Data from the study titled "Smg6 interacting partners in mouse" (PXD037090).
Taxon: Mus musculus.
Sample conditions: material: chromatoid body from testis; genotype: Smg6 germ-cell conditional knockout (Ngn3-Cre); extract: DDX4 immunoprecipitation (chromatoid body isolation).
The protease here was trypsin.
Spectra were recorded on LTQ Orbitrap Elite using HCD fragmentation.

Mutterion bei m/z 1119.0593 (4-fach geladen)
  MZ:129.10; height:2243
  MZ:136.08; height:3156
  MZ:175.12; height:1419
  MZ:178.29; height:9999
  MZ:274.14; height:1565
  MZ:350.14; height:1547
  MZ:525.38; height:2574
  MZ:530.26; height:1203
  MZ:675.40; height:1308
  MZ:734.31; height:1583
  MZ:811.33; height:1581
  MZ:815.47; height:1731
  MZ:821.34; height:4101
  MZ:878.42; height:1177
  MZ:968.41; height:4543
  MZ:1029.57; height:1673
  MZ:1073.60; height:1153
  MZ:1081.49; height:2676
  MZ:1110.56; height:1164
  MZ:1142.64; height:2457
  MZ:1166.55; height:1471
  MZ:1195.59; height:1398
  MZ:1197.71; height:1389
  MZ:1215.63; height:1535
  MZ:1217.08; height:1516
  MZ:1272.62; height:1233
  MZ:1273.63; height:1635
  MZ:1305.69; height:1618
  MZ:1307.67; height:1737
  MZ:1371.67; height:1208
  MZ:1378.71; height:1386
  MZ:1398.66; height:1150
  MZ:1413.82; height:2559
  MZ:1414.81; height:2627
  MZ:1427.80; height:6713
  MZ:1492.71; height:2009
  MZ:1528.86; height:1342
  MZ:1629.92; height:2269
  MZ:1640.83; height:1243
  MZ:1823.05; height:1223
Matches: {"KLLGLPEDYLYGQSTSYLTYNDFINKELILFSNSDNER": 0.90}
Formula: C203H306N48O66
Calculated monoisotopic mass: 4472.2064 Da
Precursor mass error: +0.4 ppm
Intensity explained: 32%
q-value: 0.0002
From protein: DNA topoisomerase 2-alpha (Top2a, Q01320)
Protein positions: 675-712
Fragment assignments: 136.08 (immonium Y); 175.12 (y1); 525.38 (b5); 734.31 (y6); 821.34 (y7); 968.41 (y8); 1029.57 (b9); 1081.49 (y9); 1142.64 (b10); 1305.69 (b11); 1307.67 (y11)